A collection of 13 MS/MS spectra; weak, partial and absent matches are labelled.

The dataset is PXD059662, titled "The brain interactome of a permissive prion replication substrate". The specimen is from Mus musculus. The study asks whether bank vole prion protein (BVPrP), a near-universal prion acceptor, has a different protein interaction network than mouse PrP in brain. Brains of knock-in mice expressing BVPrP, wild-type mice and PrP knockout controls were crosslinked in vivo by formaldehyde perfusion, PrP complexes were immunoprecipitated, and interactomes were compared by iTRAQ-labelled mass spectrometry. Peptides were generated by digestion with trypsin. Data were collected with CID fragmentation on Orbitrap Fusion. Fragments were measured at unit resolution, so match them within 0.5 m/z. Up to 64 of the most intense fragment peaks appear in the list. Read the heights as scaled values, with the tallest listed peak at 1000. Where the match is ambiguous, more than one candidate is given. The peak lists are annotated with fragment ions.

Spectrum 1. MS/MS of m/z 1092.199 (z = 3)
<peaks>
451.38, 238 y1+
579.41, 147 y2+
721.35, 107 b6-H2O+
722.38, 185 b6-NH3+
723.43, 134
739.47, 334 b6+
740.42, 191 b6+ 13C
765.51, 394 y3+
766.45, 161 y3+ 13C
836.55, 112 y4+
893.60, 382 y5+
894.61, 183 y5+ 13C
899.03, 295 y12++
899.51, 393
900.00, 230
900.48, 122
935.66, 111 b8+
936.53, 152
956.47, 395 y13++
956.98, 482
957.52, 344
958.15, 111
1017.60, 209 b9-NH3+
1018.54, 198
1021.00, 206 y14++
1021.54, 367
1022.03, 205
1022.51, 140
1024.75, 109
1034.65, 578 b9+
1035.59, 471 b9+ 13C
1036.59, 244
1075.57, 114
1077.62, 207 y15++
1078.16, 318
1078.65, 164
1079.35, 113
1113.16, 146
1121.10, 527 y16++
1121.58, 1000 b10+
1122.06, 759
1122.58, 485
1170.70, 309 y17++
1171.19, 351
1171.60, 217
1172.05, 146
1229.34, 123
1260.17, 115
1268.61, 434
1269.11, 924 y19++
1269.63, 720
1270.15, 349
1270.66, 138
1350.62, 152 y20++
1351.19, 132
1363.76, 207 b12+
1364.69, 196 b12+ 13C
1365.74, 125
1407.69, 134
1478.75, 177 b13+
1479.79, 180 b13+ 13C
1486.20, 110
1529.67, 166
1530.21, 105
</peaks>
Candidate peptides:
1. SFVQNYPVVSIEDPFDQDDWGAWQK(+304.21): firm, 99%
PTMs: an iTRAQ 8-plex tag on K25
Chemical formula: C144[13C]7H212N35[15N]O46
Intensity explained: 50%

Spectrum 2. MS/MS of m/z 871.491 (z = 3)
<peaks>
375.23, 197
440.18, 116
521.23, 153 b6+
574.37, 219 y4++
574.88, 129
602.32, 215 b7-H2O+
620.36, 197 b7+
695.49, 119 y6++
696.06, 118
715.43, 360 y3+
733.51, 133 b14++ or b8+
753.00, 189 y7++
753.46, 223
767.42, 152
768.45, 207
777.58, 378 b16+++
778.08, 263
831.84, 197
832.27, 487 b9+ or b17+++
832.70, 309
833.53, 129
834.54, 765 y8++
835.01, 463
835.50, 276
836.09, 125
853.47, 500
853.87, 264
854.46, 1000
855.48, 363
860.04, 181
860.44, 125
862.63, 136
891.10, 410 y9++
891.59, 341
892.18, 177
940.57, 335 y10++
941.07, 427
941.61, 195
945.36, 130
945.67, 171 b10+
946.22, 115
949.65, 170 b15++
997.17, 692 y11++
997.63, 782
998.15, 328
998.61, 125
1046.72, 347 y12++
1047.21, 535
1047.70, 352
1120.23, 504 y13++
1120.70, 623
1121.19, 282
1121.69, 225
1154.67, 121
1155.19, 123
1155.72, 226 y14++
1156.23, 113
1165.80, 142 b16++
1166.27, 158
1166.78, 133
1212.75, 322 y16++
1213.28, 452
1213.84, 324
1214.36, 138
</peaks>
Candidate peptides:
1. GMGGAFVLVLYDEIK(+304.21)K(+304.21)YT: firm, 99%
PTMs: an iTRAQ 8-plex tag on K15 and an iTRAQ 8-plex tag on K16
Chemical formula: C108[13C]14H194N26[15N]2O32S
Intensity explained: 36%

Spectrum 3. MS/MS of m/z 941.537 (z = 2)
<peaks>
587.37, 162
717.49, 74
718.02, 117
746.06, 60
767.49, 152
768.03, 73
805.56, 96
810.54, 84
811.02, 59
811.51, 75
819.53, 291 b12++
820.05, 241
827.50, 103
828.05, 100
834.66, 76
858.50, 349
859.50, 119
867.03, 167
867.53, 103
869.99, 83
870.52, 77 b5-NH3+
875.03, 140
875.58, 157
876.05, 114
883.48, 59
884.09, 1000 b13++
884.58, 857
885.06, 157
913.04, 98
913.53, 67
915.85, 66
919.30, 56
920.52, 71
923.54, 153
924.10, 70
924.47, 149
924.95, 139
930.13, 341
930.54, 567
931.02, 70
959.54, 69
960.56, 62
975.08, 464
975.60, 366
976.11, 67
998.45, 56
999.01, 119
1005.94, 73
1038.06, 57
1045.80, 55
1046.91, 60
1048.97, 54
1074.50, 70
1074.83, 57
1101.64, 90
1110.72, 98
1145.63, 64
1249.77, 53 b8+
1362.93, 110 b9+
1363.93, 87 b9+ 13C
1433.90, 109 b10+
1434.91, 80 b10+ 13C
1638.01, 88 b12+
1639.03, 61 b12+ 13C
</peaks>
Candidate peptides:
1. LK(+304.21)EIVTNFLAGFEP: firm, 98%
PTMs: an iTRAQ 8-plex tag on K2
Chemical formula: C82[13C]7H140N19[15N]O24
Intensity explained: 21%

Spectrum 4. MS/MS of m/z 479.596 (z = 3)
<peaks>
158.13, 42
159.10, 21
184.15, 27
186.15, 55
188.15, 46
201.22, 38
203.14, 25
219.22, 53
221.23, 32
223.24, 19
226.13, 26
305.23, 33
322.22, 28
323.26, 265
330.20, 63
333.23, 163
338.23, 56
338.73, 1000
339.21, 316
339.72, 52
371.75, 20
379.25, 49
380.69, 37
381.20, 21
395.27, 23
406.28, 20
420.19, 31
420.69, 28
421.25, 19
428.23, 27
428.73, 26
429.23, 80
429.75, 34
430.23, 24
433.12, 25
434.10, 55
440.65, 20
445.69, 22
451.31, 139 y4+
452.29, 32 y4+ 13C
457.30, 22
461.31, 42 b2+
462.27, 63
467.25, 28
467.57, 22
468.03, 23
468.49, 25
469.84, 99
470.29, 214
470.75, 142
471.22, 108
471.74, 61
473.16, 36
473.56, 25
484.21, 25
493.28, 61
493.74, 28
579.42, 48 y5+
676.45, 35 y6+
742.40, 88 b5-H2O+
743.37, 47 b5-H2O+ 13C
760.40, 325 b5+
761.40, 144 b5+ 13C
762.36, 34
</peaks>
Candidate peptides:
1. (+304.21)-VGDAIPQGEVF picked at isotope +1: fair, 80%

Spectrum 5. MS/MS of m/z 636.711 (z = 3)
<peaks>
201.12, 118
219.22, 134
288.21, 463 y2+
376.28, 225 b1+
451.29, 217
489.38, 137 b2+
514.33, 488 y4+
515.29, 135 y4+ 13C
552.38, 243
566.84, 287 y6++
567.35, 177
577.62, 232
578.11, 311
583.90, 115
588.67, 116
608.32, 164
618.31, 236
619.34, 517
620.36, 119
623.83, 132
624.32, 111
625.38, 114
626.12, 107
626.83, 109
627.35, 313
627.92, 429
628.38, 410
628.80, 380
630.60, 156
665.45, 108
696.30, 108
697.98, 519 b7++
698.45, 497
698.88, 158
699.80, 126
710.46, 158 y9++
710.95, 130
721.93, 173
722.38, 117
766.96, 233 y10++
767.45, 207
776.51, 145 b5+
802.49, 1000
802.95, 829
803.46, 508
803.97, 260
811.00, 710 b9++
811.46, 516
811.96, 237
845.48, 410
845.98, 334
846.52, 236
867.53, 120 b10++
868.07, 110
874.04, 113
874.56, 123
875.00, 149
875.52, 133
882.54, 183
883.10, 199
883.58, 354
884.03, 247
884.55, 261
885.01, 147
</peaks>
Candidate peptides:
1. (+304.21)-ALASEWK(+304.21)PEIR: firm, 99%
PTMs: an iTRAQ 8-plex tag on the N-terminus and an iTRAQ 8-plex tag on K7
Chemical formula: C73[13C]14H142N22[15N]2O23
Intensity explained: 22%

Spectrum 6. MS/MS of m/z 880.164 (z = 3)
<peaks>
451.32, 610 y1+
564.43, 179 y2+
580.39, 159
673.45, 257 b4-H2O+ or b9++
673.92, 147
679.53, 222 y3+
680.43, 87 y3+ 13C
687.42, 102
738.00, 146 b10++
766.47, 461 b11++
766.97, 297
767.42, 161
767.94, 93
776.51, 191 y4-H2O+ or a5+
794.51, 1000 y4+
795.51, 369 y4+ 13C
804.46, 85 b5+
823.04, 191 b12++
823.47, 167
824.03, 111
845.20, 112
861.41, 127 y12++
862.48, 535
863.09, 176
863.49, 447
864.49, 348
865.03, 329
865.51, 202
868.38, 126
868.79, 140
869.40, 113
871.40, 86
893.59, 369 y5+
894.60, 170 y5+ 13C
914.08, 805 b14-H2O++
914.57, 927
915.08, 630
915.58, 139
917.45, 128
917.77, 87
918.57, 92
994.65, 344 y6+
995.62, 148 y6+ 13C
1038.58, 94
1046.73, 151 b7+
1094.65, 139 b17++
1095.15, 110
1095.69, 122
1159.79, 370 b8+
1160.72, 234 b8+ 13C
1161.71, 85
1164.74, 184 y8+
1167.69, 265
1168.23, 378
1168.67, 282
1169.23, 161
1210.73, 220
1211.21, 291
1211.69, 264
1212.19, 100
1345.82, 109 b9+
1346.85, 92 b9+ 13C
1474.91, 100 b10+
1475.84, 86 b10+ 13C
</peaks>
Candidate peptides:
1. (+304.21)-N(+0.98)GLTLIELWEGLTVDDIK(+304.21): good, 90%
PTMs: an iTRAQ 8-plex tag on the N-terminus, deamidation on N1 and an iTRAQ 8-plex tag on K18
Chemical formula: C106[13C]14H196N26[15N]2O37
Intensity explained: 47%

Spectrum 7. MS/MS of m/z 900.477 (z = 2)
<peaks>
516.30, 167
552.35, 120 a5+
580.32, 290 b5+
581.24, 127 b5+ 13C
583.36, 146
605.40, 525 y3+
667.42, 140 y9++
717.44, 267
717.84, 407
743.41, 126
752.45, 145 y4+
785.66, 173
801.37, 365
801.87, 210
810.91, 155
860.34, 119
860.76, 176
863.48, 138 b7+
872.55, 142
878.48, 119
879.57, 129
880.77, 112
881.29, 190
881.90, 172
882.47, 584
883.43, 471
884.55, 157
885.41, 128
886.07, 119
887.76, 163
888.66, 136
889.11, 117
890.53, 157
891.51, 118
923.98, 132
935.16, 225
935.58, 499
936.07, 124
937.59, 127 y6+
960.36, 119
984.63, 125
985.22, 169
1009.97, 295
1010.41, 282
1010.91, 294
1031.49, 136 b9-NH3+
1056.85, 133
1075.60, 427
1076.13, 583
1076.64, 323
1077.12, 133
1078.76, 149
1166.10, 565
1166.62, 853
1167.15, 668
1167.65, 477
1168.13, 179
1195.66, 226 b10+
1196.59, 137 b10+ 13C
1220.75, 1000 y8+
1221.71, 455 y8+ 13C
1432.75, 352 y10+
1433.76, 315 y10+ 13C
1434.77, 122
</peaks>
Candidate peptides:
1. M(+15.99)YGVLPWNAFPGK(+304.21): firm, 99%
PTMs: oxidation on M1 and an iTRAQ 8-plex tag on K13
Chemical formula: C79[13C]7H126N19[15N]O20S
Intensity explained: 26%

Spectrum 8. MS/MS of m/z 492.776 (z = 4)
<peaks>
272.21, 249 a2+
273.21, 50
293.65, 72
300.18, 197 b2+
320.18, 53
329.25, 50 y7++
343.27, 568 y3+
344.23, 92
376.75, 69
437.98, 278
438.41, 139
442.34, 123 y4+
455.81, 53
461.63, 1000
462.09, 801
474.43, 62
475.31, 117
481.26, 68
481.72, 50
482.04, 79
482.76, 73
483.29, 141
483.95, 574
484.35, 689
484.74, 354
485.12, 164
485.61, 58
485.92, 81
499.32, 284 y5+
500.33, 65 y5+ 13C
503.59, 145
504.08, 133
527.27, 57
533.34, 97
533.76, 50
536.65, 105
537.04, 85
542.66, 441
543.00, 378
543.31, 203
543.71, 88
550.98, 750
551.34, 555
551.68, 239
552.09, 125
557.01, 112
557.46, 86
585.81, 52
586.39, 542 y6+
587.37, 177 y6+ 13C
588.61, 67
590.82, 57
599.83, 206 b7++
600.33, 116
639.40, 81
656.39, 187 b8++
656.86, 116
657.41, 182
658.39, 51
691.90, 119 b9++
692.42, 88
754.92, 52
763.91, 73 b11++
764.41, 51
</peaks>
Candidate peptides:
1. WIYDTSK(+304.21)LASGVPAR: firm, 99%
PTMs: an iTRAQ 8-plex tag on K7
Chemical formula: C83[13C]7H142N23[15N]O25
Intensity explained: 23%

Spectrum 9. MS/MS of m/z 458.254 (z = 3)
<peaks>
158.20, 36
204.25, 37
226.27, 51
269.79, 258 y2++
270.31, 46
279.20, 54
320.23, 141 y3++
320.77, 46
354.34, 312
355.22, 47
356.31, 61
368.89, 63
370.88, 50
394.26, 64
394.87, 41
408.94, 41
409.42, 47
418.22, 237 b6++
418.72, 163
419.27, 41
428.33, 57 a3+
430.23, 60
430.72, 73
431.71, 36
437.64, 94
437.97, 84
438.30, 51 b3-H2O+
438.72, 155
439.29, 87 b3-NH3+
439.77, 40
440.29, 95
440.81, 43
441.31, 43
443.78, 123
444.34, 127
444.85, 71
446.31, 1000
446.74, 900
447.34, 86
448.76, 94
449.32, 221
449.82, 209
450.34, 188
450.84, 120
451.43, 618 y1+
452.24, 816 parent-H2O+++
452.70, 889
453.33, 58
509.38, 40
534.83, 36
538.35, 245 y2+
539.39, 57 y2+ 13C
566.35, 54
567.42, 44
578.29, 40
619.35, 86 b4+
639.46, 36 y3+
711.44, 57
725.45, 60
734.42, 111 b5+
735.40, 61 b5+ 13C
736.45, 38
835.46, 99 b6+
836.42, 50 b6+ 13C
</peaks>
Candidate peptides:
1. RWIYDTSK(+304.21): good, 90%
PTMs: an iTRAQ 8-plex tag on K8
Chemical formula: C56[13C]7H97N16[15N]O17
Intensity explained: 32%

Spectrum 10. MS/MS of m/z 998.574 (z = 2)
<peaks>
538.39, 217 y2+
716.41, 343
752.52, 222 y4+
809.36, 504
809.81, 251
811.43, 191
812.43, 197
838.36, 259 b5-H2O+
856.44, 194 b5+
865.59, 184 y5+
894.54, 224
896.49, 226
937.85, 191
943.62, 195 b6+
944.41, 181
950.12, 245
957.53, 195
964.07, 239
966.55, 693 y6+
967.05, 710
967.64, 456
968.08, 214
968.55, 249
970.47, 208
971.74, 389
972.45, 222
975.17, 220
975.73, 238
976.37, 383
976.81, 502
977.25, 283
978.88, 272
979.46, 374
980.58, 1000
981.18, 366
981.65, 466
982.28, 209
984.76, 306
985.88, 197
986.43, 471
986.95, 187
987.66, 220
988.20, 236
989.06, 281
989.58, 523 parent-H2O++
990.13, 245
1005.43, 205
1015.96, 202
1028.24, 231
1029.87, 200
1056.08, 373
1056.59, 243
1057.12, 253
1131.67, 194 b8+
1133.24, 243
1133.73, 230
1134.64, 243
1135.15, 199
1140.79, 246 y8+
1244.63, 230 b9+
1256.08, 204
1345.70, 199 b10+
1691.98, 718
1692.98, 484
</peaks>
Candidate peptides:
1. (+304.21)-STYSLSSTLTLSK(+304.21): good, 85%
PTMs: an iTRAQ 8-plex tag on the N-terminus and an iTRAQ 8-plex tag on K13
Chemical formula: C74[13C]14H150N20[15N]2O29
Intensity explained: 17%
Peptide ends: one end was not made by the enzyme

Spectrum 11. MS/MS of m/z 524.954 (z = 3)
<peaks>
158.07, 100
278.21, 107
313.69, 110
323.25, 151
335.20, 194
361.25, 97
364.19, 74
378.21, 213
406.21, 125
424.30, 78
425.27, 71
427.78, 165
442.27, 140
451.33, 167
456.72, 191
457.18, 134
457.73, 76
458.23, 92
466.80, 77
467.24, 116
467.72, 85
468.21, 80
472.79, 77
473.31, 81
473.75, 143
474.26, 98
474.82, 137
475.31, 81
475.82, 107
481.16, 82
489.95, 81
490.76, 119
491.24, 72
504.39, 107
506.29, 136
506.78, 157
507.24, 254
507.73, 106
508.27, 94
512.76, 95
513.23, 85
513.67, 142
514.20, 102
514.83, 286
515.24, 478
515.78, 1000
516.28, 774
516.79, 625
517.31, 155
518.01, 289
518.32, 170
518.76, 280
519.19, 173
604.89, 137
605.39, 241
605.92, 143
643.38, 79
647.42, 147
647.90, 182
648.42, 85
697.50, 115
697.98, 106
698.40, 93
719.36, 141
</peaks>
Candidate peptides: not identified

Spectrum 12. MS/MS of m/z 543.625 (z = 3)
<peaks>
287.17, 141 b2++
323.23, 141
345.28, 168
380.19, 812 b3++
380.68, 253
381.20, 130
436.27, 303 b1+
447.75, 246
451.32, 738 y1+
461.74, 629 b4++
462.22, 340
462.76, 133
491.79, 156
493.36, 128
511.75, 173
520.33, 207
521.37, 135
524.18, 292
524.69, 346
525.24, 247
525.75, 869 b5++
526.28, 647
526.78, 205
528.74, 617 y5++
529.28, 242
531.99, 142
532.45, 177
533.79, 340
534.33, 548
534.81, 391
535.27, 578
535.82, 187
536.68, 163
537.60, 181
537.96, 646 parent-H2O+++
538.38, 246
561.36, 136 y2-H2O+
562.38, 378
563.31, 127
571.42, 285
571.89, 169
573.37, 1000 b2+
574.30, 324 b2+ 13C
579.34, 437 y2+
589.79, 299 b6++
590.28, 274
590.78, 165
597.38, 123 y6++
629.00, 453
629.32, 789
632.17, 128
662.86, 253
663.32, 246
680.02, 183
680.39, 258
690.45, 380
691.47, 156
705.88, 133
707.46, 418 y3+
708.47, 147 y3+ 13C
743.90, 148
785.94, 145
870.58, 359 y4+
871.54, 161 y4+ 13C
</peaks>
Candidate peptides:
1. (+304.21)-MHWYQQK(+304.21): good, 90%
PTMs: an iTRAQ 8-plex tag on the N-terminus and an iTRAQ 8-plex tag on K7
Chemical formula: C61[13C]14H113N19[15N]2O17S
Intensity explained: 41%
Peptide ends: one end was not made by the enzyme

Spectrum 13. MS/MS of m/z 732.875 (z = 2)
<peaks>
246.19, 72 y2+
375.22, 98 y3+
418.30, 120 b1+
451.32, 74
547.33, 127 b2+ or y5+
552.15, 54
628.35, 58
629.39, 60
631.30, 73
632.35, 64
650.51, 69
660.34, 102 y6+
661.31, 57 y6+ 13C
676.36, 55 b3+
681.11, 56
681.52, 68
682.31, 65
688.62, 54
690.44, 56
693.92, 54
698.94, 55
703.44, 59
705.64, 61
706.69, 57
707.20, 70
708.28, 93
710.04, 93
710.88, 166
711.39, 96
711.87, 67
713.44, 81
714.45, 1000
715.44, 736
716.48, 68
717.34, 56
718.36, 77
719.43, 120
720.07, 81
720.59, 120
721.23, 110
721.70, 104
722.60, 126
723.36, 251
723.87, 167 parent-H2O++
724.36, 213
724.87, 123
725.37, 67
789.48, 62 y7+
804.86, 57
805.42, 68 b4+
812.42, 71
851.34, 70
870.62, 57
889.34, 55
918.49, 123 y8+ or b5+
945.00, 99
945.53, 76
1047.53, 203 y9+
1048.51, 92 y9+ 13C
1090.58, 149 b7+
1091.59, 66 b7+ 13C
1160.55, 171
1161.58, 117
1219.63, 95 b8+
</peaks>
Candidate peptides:
1. (+304.21)-IEEELGDEAR: firm, 99%
PTMs: an iTRAQ 8-plex tag on the N-terminus
Chemical formula: C54[13C]7H101N16[15N]O24
Intensity explained: 22%